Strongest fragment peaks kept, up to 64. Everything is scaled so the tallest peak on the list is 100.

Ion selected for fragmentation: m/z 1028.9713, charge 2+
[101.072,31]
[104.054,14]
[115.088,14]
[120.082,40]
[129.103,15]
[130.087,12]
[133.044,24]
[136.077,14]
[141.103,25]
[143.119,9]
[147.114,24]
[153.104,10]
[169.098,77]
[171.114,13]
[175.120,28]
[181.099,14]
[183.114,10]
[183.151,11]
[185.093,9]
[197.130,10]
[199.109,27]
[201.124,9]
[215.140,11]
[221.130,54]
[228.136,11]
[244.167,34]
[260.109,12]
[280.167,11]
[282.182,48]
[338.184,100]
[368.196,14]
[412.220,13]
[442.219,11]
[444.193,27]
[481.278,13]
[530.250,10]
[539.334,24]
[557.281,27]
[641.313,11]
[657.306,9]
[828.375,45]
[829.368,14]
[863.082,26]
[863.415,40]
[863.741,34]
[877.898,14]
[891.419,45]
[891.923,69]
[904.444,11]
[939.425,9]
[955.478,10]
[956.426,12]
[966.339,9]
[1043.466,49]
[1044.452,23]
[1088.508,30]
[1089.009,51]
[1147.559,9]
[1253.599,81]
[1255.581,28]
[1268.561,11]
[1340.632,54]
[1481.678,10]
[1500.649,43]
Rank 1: SGMPALC[Carbamidomethyl]SPISQGGGGFDYR [confident, 99%]
Modifications: carbamidomethylation on C7
Matched intensity: 48%
Protein match: 1,4-alpha-glucan-branching enzyme (GBE1, Q04446)
Species: Homo sapiens
Neutral mass: 2055.928 Da
Fragment annotation: 175.120 = y1, 338.184 = y2, 657.306 = y5, 828.375 = y8, 956.426 = y9, 1043.466 = y10, 1253.599 = y12, 1340.632 = y13, 1500.649 = y14, 891.419 = y17++, 444.193 = b5, 557.281 = b6, 282.182 = internal-PAL, 442.219 = internal-PALC[Carbamidomethyl], 101.072 = imm Q, 104.054 = imm M, 120.082 = imm F, 133.044 = imm C(cam), 136.077 = imm Y, 891.923 = y17++ isotope

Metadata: The sample was obtained from Homo sapiens. The sample: method: Q Exactive, LC-MS/MS. For these spectra the fragmentation method was HCD.